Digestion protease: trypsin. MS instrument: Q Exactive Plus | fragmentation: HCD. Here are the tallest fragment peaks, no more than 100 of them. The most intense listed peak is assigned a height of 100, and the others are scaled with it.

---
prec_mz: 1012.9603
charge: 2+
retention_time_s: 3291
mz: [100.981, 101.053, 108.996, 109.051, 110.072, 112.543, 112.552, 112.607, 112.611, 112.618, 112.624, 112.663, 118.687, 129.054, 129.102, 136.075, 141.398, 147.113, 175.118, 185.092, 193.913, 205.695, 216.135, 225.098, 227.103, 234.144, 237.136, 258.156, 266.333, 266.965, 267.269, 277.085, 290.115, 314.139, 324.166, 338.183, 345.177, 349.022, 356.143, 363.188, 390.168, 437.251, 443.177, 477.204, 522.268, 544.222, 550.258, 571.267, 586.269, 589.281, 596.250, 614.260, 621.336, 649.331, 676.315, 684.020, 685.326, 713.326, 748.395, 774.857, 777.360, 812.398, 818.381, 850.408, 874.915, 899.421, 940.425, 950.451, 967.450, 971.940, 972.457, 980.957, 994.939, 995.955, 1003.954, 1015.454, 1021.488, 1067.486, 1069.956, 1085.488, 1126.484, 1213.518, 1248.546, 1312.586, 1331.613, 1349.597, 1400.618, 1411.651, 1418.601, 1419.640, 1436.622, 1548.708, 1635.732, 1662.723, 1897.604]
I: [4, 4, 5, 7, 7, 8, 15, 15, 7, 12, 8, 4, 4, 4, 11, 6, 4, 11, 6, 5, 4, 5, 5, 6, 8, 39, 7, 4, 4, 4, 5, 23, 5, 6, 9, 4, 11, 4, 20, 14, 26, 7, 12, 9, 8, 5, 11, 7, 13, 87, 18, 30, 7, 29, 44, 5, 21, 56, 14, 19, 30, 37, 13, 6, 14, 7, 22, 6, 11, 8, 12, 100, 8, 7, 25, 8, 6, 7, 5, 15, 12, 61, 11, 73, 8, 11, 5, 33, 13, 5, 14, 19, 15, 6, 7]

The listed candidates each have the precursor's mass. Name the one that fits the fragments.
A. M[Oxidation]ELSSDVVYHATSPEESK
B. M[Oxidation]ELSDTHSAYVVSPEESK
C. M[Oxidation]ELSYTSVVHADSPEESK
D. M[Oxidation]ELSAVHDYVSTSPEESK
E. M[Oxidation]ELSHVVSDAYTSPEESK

Answer: E, M[Oxidation]ELSHVVSDAYTSPEESK. Counting the matched b and y ions gives 18 for A, 16 for B, 16 for C, 18 for D and 28 for E.

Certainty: 0.99
Peak labels:
y1 147.113
y2 234.144
y3 363.188
y5 589.281
y6 676.315
y7 777.360
y8 940.425
y10 1126.484
y11 1213.518
y12 1312.586
y13 1411.651
y14 1548.708
y14^2 774.857
y15 1635.732
y15^2 818.381
y16^2 874.915
b2 277.085
b3 390.168
b4 477.204
b5 614.260
b6 713.326
b7 812.398
b8 899.421
b10 1085.488
b11 1248.546
b12 1349.597
b13 1436.622
b15 1662.723
y1-H2O 129.102
y2-H2O 216.135
y3-H2O 345.177
y5-H2O 571.267
b5-CH4SO 550.258
b5-H2O 596.250
b6-CH4SO 649.331
b7-CH4SO 748.395
b9-CH4SO 950.451
b10-CH4SO 1021.488
b10-H2O 1067.486
b13-H2O 1418.601
parent-CH4SO^2 980.957
parent-H2O^2 1003.954
internal-SP 185.092
internal-SH 225.098
internal-PE 227.103
internal-HV 237.136
internal-SHV 324.166
internal-LSH 338.183
internal-PEE 356.143
internal-LSHV 437.251
internal-SPEE 443.177
imm. H 110.072
imm. Y 136.075